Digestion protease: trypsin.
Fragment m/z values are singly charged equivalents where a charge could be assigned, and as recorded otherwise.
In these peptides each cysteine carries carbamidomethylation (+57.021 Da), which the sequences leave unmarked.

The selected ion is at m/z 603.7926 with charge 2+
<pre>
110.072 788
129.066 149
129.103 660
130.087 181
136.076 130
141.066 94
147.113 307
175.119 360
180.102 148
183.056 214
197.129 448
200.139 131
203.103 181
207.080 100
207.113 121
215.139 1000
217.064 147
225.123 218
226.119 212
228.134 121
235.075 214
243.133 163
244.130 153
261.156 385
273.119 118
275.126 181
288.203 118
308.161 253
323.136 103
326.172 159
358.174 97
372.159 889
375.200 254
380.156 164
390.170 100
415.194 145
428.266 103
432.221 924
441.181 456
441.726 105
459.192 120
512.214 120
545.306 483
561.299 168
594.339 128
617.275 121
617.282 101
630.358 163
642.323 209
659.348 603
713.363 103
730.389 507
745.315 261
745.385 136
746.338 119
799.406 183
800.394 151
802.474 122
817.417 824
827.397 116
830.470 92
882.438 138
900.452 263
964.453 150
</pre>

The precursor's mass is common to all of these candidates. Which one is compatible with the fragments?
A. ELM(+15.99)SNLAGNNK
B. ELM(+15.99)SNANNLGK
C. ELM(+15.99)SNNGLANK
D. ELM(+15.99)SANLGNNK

Best fit: D

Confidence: 99%
Explained peaks: a2 at 215.14 | y4 at 432.22 | b3-18 at 372.16 | y8 at 817.42 | y1-18 at 129.10 | y6 at 659.35 | y7 at 730.39 | y5 at 545.31 | y2 at 261.16 | y1 at 147.11 | y9-64 at 900.45 | y3 at 375.20 | b2-18 at 225.12 | int(M(+15.99)S) at 235.08 | y6-17 at 642.32 | y8-18 at 799.41 | y1-17 at 130.09 | b2 at 243.13 | b3-64 at 326.17 | y2-17 at 244.13 | y8-17 at 800.39 | y9 at 964.45 | int(M(+15.99)S-18) at 217.06 | y4-17 at 415.19 | b9-64 at 882.44 | int(NL-28) at 200.14 | int(NL) at 228.13 | b4-18 at 459.19 | int(SAN) at 273.12 | y7-17 at 713.36 | int(M(+15.99)S-28) at 207.08 | b3 at 390.17 | y3-17 at 358.17